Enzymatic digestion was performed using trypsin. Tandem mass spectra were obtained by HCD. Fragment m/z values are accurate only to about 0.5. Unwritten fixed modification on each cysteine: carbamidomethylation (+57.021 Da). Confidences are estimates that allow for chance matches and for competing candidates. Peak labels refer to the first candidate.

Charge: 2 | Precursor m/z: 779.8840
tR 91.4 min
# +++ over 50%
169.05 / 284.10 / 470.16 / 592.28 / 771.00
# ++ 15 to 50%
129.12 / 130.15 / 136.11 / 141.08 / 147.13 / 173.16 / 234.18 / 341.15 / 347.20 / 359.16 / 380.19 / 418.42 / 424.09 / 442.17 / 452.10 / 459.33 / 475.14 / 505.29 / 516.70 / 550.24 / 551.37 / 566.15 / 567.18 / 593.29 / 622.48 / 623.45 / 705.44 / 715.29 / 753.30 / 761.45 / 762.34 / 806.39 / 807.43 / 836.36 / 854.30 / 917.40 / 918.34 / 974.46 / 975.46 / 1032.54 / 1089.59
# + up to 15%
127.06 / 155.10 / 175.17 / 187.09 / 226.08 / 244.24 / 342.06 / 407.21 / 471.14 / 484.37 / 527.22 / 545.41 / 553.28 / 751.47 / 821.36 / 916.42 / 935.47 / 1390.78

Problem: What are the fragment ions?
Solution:
ion	m/z
y1 +K	147.13
y2 +S	234.18
y3 +L	347.20
y5 +SA	505.29
y6 +S	592.28
y7 +L	705.44
y8 +T	806.39
y9 +E	935.47
y10 +P	1032.54
y10++	516.70
y11 +G	1089.59
y11++	545.41
y14 +DGE	1390.78
b2 +PA	169.05
b3 +D	284.10
b4 +G	341.15
b5 +E	470.16
b6 +G	527.22
b8 +PE	753.30
b9 +T	854.30
y1-H2O	129.12
b5-H2O	452.10
b9-H2O	836.36
a2	141.08
a5	442.17
p-H2O++	771.00
b5 iso1	471.14
y6 iso1	593.29
y8 iso1	807.43

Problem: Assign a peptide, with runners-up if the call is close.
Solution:
* PADGEGPETLSSALSK	very high, 99%

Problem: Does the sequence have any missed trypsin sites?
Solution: It has none.

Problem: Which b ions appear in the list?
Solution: b2, b3, b4, b5, b6, b8 and b9.

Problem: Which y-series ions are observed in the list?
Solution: y1, y2, y3, y5, y6, y7, y8, y9, y10, y11 and y14.